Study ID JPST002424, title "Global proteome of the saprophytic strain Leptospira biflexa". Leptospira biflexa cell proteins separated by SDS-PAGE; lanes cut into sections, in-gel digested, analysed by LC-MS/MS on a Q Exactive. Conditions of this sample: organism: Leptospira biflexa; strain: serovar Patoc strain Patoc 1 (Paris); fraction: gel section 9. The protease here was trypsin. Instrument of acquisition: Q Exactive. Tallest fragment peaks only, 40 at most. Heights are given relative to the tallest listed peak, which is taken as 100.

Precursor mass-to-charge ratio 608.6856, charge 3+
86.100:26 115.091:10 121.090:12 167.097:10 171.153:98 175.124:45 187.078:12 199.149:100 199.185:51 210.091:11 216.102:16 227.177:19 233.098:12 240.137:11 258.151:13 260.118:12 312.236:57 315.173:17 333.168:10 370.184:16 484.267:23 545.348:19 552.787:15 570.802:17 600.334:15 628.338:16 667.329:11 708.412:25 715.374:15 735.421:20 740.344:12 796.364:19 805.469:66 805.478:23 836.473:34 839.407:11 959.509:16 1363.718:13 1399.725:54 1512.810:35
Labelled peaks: {"171.15": "a2", "175.12": "y1", "199.15": "b2", "199.19": "internal-II-CO", "227.18": "internal-II", "240.14": "internal-IGS-H2O", "258.15": "internal-IGS", "312.24": "b3", "315.17": "internal-IGSG", "628.34": "y13++", "735.42": "y7", "836.47": "y8", "1399.73": "y15", "1512.81": "y16"}
Best candidate: VVIIGSGPAGHTAAIYAAR
Chance of being right: 90%
Other candidates: -
Modified residues: none | Elemental formula: C82H134N24O23 | Monoisotopic mass: 1823.0054 Da | Precursor error: +16.2 ppm | Explained intensity: 56% | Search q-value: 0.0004 | Residues the ladder does not order: G5-S6, G7-H11, A13-A18